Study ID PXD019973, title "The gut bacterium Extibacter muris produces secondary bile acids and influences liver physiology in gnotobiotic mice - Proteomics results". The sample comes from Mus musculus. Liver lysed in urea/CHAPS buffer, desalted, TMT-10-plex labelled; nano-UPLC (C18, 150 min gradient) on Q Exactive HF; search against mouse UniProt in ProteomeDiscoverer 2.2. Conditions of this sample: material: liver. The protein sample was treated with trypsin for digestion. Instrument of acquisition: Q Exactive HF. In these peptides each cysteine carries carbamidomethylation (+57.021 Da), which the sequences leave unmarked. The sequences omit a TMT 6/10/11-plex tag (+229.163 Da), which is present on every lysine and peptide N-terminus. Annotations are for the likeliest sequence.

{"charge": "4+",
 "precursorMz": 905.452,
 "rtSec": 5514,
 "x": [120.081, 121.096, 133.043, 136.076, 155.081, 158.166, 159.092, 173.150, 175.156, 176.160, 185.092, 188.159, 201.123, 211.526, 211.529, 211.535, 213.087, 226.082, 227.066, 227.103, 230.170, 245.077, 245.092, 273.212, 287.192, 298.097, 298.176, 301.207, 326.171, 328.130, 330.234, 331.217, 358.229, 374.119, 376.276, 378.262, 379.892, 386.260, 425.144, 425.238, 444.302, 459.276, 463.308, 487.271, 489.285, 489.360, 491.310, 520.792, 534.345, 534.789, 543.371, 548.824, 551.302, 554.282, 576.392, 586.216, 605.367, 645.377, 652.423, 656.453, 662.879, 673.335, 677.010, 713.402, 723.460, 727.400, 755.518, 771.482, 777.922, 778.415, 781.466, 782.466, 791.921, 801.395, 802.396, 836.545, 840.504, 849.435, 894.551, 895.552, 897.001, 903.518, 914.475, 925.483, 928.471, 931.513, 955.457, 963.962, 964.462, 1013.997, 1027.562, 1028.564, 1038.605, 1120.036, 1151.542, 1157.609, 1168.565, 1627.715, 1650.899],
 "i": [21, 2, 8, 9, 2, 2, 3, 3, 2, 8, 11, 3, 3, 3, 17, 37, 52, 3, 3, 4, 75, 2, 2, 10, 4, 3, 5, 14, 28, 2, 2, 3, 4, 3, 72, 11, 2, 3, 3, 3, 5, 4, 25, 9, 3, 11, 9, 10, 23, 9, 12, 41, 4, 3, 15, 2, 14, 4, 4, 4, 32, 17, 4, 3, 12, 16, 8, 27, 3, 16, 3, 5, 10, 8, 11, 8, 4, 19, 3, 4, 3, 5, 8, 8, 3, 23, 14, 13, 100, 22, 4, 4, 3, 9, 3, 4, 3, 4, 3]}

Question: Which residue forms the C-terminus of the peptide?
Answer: It is lysine (K).

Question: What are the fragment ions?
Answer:
120.081 → Imm-F
185.092 → int. PD-CO
213.087 → int. PD
227.066 → int. ED-H2O
227.103 → int. PE
230.170 → whole tag
245.077 → int. ED
273.212 → a(1)+
301.207 → b(1)+
326.171 → int. PDL
374.119 → int. DEE
376.276 → y(1)+
378.262 → b(3)++
425.238 → int. VPDL
463.308 → y(2)+
491.310 → b(5)++
534.345 → y(3)+
548.824 → b(6)++
554.282 → int. PDLVE
605.367 → b(7)++
645.377 → y(4)-H2O+
662.879 → b(8)++
727.400 → b(9)++
755.518 → b(3)+
778.415 → y(5)+
791.921 → b(10)++
849.435 → b(11)++
925.483 → y(6)+
955.457 → b(13)-H2O++
964.462 → b(13)++
1013.997 → b(14)++
1120.036 → b(16)++
1151.542 → y(8)-NH3+
1168.565 → y(8)+

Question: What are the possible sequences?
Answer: APKPEDIDEEDDDVPDLVENFDEASK
Chance of being right: 99%
Probably co-isolated: TLVLDCHYPEDEIGHEDEAESDIFSIK, charge 4, m/z 905.69; its peaks: b(2)+ 444.302, y(2)+ 489.360, b(3)+ 543.371, y(3)+ 576.392, b(4)+ 656.453, y(4)+ 723.460, b(5)+ 771.482, y(5)+ 836.545, b(6)+ 931.513, y(7)+ 1038.605